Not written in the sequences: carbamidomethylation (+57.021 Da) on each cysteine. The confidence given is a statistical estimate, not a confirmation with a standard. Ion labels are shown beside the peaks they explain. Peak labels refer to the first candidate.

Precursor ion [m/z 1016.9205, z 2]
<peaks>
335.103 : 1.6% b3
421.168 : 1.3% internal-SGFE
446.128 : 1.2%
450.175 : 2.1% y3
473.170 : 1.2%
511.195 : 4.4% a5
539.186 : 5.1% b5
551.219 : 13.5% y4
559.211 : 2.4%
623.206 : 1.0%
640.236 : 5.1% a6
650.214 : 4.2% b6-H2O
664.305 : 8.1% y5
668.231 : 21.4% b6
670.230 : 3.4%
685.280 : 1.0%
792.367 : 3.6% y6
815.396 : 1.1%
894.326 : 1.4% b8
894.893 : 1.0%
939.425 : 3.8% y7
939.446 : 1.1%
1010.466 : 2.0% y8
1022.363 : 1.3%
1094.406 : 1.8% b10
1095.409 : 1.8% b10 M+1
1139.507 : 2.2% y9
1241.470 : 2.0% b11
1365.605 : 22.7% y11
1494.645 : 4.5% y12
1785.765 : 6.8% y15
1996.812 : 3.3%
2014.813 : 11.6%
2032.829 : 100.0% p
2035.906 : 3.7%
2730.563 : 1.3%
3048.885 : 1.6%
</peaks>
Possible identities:
  CSSGFEPEEAFQITCDR - 99%
Molecular formula: C84H125N23O32S2; Precursor mass error: -1.9 ppm; Explained intensity: 86%; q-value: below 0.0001; From protein: Complement factor H-like isoform X1 (LOC113064969, A0A6P6M5B8); Residues: 590-606; Measured neutral mass: 2031.826 Da; Order taken from the database: C1-S2, G4-F5, P7-E8, C15-R17

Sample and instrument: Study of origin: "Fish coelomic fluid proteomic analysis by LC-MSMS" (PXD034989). Cleavage enzyme: trypsin. The spectra were recorded on timsTOF Pro.